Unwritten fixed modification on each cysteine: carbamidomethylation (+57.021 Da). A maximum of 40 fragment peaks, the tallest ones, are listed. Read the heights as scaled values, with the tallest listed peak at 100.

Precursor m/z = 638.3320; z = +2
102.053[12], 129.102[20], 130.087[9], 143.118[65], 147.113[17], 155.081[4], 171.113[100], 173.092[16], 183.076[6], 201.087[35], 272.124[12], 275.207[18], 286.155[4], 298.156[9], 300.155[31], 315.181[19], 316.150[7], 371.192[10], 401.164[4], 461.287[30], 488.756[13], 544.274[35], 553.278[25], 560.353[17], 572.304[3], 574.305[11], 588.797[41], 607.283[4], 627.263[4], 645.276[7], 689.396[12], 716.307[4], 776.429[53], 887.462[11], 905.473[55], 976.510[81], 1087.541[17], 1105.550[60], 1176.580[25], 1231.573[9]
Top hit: VAEAESEVWKK 0.99
Calculated mass: 1274.6507 Da
Mass error: -1.0 ppm
Share of listed intensity explained: 93%
Species: Sordaria macrospora
Order not shown by the fragments: none
Matched peaks:
| m/z | ion |
|---|---|
| 129.10 | y1-H2O |
| 130.09 | y1-NH3 |
| 143.12 | a2 |
| 147.11 | y1 |
| 171.11 | b2 |
| 173.09 | internal AE-CO |
| 183.08 | internal AE-H2O |
| 201.09 | internal AE |
| 272.12 | internal AEA |
| 275.21 | y2 |
| 286.16 | internal VW |
| 300.16 | b3 |
| 315.18 | internal WK |
| 316.15 | internal SEV |
| 371.19 | b4 |
| 401.16 | internal AEAE |
| 461.29 | y3 |
| 488.76 | y8^2 |
| 544.27 | y9-H2O^2 |
| 553.28 | y9^2 |
| 560.35 | y4 |
| 588.80 | y10^2 |
| 689.40 | y5 |
| 716.31 | b7 |
| 776.43 | y6 |
| 887.46 | y7-H2O |
| 905.47 | y7 |
| 976.51 | y8 |
| 1087.54 | y9-H2O |
| 1105.55 | y9 |
| 1176.58 | y10 |

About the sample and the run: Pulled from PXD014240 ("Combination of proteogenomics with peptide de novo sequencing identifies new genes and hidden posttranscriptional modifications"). The sample is from Sordaria macrospora. Sample conditions: strain: R19027 (wild type); genotype: wild type; genome: PRJNA391581; material: mycelium; time: 7 days; medium: BMM liquid medium; method: trypsin digestion, pH 8. Digestion of the proteins employed trypsin.